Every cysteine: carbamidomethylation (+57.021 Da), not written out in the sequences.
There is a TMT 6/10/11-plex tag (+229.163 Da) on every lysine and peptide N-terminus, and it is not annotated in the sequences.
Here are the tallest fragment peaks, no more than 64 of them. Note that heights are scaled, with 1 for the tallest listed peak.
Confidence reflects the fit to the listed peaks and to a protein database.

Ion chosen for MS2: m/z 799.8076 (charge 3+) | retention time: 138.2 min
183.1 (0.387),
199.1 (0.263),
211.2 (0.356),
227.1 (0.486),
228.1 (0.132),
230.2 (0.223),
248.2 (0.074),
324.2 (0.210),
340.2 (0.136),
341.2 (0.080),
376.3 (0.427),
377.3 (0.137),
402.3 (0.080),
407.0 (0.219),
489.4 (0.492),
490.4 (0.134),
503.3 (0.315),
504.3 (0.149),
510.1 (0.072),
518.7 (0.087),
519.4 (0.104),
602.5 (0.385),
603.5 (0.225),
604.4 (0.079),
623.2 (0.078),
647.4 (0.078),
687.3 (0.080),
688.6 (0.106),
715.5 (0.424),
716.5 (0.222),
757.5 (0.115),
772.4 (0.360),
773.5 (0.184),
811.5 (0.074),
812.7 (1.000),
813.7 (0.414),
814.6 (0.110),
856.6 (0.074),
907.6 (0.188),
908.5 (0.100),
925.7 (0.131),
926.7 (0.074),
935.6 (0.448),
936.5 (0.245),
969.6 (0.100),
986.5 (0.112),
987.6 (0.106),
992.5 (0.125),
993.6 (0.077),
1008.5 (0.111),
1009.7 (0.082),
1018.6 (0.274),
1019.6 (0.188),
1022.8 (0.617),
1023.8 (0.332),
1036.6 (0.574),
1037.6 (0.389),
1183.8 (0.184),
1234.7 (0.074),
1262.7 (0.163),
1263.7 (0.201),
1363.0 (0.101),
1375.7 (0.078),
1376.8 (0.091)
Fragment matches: 376.3 [y1] | 377.3 [y1 isotope] | 402.3 [b2] | 407.0 [y5++] | 489.4 [y2] | 490.4 [y2 isotope] | 503.3 [b3] | 602.5 [y3] | 688.6 [b11++] | 715.5 [y4 or b5] | 772.4 [b6] | 773.5 [b6 isotope] | 812.7 [y5] | 907.6 [a7] | 925.7 [y6] | 926.7 [y6 isotope] | 935.6 [b7] | 936.5 [b7 isotope] | 1008.5 [a8] | 1018.6 [b8-H2O] | 1019.6 [b8-H2O isotope] | 1022.8 [y7] | 1023.8 [y7 isotope] | 1036.6 [b8] | 1037.6 [b8 isotope] | 1234.7 [a10] | 1262.7 [b10] | 1375.7 [b11]
Proposed peptides:
- ATTPDGYTPELPLPLIIK [0.99]
Theoretical neutral mass: 2396.3972 Da
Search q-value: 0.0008
Protein's organism: Homo sapiens
Measured neutral mass: 2396.401 Da
Residues the ladder does not order: A1-T2, P4-G6, P9-E10, P14-L15

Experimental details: The material is from Homo sapiens. The peptides come from proteins digested with trypsin. MS/MS on Orbitrap Fusion, fragmentation by HCD. MS2 resolution: low (0.5 m/z tolerance).